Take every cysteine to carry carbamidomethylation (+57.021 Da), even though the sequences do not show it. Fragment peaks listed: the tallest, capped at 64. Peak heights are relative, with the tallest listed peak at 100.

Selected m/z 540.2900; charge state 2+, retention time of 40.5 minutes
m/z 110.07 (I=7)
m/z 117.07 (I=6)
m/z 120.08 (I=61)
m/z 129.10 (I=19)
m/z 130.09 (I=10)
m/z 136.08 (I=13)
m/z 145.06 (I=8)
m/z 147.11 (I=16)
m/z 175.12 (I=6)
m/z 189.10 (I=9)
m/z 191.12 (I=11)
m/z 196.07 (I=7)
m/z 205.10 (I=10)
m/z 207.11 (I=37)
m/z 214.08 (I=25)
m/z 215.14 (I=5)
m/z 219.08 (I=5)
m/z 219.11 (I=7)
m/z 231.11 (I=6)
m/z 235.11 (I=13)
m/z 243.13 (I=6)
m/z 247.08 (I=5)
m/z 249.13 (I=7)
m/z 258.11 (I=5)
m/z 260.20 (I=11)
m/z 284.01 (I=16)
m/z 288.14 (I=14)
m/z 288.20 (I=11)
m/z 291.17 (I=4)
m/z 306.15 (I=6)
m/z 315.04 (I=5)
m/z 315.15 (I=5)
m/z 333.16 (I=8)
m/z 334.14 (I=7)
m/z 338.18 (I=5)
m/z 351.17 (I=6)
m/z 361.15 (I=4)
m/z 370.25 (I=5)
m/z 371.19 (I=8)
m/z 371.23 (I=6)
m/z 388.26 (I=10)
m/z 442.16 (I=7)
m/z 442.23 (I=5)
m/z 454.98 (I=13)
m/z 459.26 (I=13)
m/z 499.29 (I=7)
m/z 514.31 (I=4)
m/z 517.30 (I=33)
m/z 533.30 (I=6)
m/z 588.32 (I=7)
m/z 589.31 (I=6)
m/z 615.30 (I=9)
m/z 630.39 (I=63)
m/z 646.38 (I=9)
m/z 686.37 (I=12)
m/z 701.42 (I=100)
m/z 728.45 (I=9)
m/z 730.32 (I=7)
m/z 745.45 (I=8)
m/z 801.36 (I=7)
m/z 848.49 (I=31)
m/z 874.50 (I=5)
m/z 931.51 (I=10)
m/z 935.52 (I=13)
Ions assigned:
ion	m/z
y1 +K	147.11
y2 +L	260.20
y3 +Q	388.26
y4 +E	517.30
y5 +L	630.39
y6 +A	701.42
y7 +F	848.49
y8 +S	935.52
b2 +GS	145.06
y1-H2O	129.10
y1-NH3	130.09
y3-H2O	370.25
y3-NH3	371.23
y4-H2O	499.29
y8-H2O(2+)	459.26
b3-H2O	214.08
b4-H2O	361.15
a2	117.07
FA-CO internal	191.12
SF-CO internal	207.11
LE-CO internal	215.14
FA internal	219.11
SF internal	235.11
LE internal	243.13
EQ internal	258.11
SFA-H2O internal	288.14
SFA internal	306.15
LEQ internal	371.19
ALEQ internal	442.23
imm(F)	120.08
Assignment: GSSFALEQLK, probability 99%
Mods: none | Elemental formula: C48H78N12O16 | Precursor mass error: -0.4 ppm | Matched intensity: 68% | Backbone bonds with an ion: 8 of 9 | From protein: 3-hydroxyisobutyryl-CoA hydrolase, mitochondrial (HIBCH, Q6NVY1) | Position in protein: 288-297 | Protein's organism: Homo sapiens | Residues whose order the peaks leave open: G1-S2

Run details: Source organism: Homo sapiens. Fragmented using HCD.